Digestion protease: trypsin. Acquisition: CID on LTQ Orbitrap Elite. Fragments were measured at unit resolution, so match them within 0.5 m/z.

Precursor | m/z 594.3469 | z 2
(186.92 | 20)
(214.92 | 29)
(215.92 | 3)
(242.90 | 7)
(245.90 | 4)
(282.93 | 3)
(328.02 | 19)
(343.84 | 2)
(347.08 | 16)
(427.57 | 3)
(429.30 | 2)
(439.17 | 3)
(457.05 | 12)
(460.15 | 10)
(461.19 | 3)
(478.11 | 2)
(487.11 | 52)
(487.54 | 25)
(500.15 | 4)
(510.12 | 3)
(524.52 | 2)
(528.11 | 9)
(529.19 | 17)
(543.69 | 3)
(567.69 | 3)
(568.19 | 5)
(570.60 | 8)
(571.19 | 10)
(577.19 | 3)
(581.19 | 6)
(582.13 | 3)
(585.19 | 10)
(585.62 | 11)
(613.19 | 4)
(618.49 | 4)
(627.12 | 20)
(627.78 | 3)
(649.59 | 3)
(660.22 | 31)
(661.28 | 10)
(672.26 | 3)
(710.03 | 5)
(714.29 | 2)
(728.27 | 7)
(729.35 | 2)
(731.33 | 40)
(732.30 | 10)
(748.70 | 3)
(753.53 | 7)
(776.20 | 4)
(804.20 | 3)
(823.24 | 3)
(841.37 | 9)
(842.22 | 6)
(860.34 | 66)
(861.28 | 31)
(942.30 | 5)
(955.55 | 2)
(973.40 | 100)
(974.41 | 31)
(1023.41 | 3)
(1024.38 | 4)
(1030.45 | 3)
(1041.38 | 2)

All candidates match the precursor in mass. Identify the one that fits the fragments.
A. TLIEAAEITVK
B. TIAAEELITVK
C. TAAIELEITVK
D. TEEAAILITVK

A
The number of matched b and y ions is 17 for A, 11 for B, 8 for C and 9 for D.

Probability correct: 0.99
Ion assignments: 186.92 [a(2)]; 214.92 [b(2)]; 245.90 [y(2)]; 328.02 [b(3)]; 347.08 [y(3)]; 439.17 [b(4)-H2O]; 457.05 [b(4)]; 460.15 [y(4)]; 461.19 [y(4) isotope]; 487.11 [y(9) 2+]; 500.15 [a(5)]; 510.12 [b(5)-H2O]; 528.11 [b(5)]; 543.69 [y(10) 2+]; 571.19 [y(5)-H2O or a(6)]; 581.19 [b(6)-H2O]; 585.19 [precursor-H2O 2+]; 660.22 [y(6)]; 661.28 [y(6) isotope]; 714.29 [y(7)-NH3]; 728.27 [b(7)]; 729.35 [b(7) isotope]; 731.33 [y(7)]; 732.30 [y(7) isotope]; 823.24 [b(8)-H2O]; 841.37 [b(8)]; 860.34 [y(8)]; 861.28 [y(8) isotope]; 942.30 [b(9)]; 973.40 [y(9)]; 974.41 [y(9) isotope]; 1023.41 [b(10)-H2O]; 1041.38 [b(10)]